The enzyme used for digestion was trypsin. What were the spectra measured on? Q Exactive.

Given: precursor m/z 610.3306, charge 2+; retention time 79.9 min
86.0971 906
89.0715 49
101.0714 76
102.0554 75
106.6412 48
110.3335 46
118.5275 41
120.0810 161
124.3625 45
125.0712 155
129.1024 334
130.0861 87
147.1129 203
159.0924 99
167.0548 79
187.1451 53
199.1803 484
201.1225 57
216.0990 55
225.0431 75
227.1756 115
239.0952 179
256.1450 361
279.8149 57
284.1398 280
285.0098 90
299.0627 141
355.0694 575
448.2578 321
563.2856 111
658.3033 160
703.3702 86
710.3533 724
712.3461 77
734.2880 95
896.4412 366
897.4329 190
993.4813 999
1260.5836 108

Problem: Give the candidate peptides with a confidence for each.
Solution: LLPWFDGMLK, very strong

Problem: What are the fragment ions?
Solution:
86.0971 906 immonium L/I
89.0715 49 n/a
101.0714 76 n/a
102.0554 75 n/a
106.6412 48 n/a
110.3335 46 n/a
118.5275 41 n/a
120.0810 161 immonium F
124.3625 45 n/a
125.0712 155 n/a
129.1024 334 y1-H2O
130.0861 87 y1-NH3
147.1129 203 y1
159.0924 99 immonium W
167.0548 79 n/a
187.1451 53 n/a
199.1803 484 a2
201.1225 57 n/a
216.0990 55 n/a
225.0431 75 n/a
227.1756 115 b2
239.0952 179 n/a
256.1450 361 int. PW-CO
279.8149 57 n/a
284.1398 280 int. PW
285.0098 90 n/a
299.0627 141 n/a
355.0694 575 n/a
448.2578 321 y4
563.2856 111 y5
658.3033 160 n/a
703.3702 86 n/a
710.3533 724 y6
712.3461 77 n/a
734.2880 95 n/a
896.4412 366 y7
897.4329 190 n/a
993.4813 999 y8
1260.5836 108 n/a

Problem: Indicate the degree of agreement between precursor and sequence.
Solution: The calculated m/z is 610.3308, so the error is -0.4 ppm.

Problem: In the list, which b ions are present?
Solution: b2.